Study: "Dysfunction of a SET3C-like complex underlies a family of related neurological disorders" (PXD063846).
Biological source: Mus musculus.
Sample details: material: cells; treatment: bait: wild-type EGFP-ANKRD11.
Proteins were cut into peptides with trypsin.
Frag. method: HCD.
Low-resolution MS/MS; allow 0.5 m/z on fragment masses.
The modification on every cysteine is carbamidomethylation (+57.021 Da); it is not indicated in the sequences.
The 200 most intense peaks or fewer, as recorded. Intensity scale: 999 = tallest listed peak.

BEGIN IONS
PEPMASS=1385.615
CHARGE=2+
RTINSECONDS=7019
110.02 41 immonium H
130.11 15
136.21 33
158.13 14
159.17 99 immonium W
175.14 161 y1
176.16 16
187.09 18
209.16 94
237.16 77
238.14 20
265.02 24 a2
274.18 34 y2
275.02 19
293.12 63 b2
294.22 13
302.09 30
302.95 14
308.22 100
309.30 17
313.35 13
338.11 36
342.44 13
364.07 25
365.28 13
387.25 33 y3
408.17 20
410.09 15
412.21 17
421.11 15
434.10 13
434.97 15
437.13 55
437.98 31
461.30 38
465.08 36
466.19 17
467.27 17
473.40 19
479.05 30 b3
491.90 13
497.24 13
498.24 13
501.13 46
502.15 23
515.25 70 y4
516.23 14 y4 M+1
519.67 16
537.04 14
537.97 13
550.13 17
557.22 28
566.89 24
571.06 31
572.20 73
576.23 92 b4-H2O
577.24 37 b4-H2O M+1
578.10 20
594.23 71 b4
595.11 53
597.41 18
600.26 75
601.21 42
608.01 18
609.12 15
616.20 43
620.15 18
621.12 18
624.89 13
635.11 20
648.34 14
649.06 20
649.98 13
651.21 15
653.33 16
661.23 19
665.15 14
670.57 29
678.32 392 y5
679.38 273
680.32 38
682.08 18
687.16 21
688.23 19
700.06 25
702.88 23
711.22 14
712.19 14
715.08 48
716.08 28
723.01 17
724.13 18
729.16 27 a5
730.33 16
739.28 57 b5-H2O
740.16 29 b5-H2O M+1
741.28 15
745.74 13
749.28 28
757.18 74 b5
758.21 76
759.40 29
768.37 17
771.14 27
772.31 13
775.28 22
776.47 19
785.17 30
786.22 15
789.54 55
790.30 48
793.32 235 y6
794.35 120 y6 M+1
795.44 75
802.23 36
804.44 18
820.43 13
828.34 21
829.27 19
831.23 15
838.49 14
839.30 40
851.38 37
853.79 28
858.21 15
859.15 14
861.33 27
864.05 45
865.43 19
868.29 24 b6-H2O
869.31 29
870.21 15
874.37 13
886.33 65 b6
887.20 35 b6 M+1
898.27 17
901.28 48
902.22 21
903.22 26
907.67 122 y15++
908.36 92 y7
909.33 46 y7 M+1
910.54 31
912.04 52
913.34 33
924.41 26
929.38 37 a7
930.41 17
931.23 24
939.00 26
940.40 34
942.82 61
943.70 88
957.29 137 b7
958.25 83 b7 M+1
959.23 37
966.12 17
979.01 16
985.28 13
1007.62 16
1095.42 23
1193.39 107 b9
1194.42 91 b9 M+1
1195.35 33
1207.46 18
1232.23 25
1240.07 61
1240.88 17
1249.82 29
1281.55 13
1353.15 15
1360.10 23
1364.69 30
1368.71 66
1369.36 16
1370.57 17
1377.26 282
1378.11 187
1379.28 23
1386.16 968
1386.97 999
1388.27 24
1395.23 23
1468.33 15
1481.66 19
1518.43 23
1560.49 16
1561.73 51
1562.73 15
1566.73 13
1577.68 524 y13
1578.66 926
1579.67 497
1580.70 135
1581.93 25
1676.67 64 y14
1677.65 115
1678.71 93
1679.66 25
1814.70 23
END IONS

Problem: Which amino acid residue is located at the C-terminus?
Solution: Arginine [R].

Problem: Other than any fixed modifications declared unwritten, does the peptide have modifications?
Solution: The answer is no.

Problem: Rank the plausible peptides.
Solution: EYWDYEAHVPSWGNQDDYQLVR, probability 0.98

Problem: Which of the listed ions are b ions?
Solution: b2, b3, b4, b5, b6, b7 and b9.